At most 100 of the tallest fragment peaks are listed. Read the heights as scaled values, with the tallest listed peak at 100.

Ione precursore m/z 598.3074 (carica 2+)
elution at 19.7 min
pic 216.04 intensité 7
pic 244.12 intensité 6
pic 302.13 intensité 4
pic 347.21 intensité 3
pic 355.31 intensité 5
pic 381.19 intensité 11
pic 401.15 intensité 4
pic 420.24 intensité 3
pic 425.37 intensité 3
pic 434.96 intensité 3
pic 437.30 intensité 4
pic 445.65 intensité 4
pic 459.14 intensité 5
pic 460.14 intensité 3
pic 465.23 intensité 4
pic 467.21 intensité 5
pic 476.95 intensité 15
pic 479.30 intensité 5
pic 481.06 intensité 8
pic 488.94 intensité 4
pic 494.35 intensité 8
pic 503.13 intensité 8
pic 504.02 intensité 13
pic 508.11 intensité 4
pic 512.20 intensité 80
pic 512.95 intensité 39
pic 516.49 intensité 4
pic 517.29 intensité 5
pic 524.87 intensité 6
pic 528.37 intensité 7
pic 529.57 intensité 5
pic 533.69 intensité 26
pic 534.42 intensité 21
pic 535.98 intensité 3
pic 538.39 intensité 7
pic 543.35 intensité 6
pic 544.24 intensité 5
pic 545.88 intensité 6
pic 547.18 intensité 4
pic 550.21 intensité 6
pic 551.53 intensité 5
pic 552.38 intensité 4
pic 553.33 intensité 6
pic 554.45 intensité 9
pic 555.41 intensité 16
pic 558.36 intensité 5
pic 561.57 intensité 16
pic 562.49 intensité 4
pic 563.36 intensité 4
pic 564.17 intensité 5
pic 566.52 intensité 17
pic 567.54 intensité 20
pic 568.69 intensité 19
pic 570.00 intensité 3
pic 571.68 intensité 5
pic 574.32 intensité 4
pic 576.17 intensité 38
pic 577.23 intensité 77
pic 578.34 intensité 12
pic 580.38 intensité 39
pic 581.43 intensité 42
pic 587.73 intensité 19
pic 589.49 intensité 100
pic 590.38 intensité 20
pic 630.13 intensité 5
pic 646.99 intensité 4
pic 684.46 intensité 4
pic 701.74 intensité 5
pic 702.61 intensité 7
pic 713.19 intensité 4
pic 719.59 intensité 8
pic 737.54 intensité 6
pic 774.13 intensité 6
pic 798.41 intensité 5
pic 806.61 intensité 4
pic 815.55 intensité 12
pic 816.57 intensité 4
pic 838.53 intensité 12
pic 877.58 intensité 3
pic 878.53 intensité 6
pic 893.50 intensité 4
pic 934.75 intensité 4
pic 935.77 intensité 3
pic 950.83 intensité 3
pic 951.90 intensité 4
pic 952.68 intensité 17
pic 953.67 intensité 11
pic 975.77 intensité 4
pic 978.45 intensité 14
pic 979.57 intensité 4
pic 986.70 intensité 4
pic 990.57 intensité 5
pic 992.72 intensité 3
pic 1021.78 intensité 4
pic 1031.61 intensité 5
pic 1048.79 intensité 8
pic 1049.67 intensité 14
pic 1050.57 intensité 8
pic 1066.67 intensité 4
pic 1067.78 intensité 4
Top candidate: [Carbamidomethyl]-DANTSRIYAK
Confidence: favoured
Alternatives: D[Carbamidomethyl]ANTSRIYAK (outside chance)
The peaks do not settle the modification site.
Source protein: Probable transcriptional regulatory protein YeeI (yeeI, O31509) | Precursor neutral mass: 1194.600 Da
Ion assignments for the first candidate:
244.12: b2
381.19: y3
476.95: y8++
494.35: y4
512.20: y9++
528.37: b5-H2O
589.49: precursor-H2O++
684.46: b6-H2O
719.59: y6-H2O
737.54: y6
815.55: b7
816.57: b7 M+1
838.53: y7
952.68: y8
953.67: y8 M+1
978.45: b8
979.57: b8 M+1
1031.61: b9-H2O
1049.67: b9
1050.57: b9 M+1

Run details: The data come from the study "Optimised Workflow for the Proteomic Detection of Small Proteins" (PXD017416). The material is from Bacillus subtilis subsp. subtilis str. 168. Cells sonicated; optional small-protein enrichment on 8.5 nm pore styrene-divinylbenzene resin; TCEP/iodoacetamide; digestion with trypsin, Lys-C or Arg-C (RapiGest in main experiment); C18 tips; nanoLC C18 20 cm; top20 CID on Orbitrap Elite or top10 HCD on Q Exactive. Conditions of this sample: strain: 168 trp+; material: cells; extract: Lys-C digest; method: LTQ Orbitrap Elite, CID. The digest was prepared with trypsin. Fragmentation was done with CID. Expect fragment mass errors of up to 0.5 m/z.